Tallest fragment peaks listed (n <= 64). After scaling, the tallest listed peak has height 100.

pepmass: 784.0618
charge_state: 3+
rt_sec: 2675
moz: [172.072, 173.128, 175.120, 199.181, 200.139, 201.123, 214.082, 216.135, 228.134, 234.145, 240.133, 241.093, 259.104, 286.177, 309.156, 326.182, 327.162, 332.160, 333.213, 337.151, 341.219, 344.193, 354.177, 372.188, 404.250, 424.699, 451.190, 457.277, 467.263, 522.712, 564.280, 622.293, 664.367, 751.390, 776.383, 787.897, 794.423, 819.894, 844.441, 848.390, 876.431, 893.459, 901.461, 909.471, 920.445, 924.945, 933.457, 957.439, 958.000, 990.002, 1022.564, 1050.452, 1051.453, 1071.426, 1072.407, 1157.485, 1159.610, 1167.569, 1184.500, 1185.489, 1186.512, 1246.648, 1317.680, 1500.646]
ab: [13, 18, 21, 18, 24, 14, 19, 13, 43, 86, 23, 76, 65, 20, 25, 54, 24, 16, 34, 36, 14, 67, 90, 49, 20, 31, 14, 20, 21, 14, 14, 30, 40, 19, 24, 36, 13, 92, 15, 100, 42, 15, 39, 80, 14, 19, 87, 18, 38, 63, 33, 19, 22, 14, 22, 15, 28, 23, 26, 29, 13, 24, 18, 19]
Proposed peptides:
  GGGSIINISSM(ox)ASHLGTSPYAVSK - 99%
Matched intensity: 63%; Bond coverage: 15 of 23; Protein match: Short chain dehydrogenase/reductase (FRAAL4034, Q0RIJ2); Residues: 146-169; Organism: Frankia alni; Order not shown by the fragments: S10-M11, H14-L15, G16-S18, P19-Y20, S23-K24
Fragment ions:
172.072 b3
173.128 int SI-28
200.139 int IN-28
201.123 int SI
216.135 y2-18
228.134 int IN
234.145 y2
241.093 b4-18
259.104 b4
332.160 int PYA
333.213 y3
341.219 int IIN
344.193 a5
354.177 b5-18
372.188 b5
404.250 y4
467.263 b6-18
664.367 y6
776.383 y15(2+)
787.897 y16-64(2+)
819.894 y16(2+)
844.441 y17-64(2+)
876.431 y17(2+)
901.461 y18-64(2+)
909.471 y9
924.945 y18-17(2+)
933.457 y18(2+)
958.000 y19-64(2+)
990.002 y19(2+)
1159.610 y11
1246.648 y12
1317.680 y13

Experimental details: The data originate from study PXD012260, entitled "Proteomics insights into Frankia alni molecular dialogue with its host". The biological material was derived from Frankia alni ACN14a. Conditions of this sample: strain: ACN14a. Digested with trypsin. The peptides were measured on Q Exactive.